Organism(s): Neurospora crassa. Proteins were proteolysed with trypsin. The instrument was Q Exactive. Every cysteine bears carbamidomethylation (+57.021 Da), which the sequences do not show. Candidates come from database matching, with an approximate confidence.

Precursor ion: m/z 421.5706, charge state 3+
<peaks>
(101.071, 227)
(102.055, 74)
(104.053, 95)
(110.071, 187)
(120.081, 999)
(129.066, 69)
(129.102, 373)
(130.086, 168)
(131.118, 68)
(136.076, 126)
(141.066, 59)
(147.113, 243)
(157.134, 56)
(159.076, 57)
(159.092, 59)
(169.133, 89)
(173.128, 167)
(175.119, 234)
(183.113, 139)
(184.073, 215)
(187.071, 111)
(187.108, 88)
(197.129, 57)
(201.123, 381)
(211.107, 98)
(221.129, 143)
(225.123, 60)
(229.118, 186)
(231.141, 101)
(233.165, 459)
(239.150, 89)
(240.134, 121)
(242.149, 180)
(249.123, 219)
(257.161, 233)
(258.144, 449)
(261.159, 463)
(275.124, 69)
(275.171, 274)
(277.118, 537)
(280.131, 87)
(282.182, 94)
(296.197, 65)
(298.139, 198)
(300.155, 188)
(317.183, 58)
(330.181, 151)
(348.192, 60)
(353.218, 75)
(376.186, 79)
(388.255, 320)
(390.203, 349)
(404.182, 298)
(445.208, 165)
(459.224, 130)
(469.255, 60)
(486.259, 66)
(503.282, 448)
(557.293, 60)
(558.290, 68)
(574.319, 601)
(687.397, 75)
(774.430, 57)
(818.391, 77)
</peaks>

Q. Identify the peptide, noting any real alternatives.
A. IFEVSLADLQK
How sure: 0.99

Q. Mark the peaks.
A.
101.071	immonium Q
102.055	immonium E
120.081	immonium F
129.102	y1-18
130.086	y1-17
147.113	y1
159.076	int(AD-28)
173.128	int(SL-28)
183.113	int(SL-18)
187.071	int(AD)
187.108	int(VS)
201.123	int(SL)
211.107	int(EV-18)
229.118	int(EV)
233.165	a2
242.149	int(LQ)
249.123	int(FE-28)
257.161	y2-18
258.144	y2-17
261.159	b2
275.171	y2
277.118	int(FE)
300.155	int(LAD)
376.186	int(FEV)
388.255	y3
390.203	b3
486.259	y4-17
503.282	y4
557.293	y5-17
558.290	b5-18
574.319	y5
687.397	y6
774.430	y7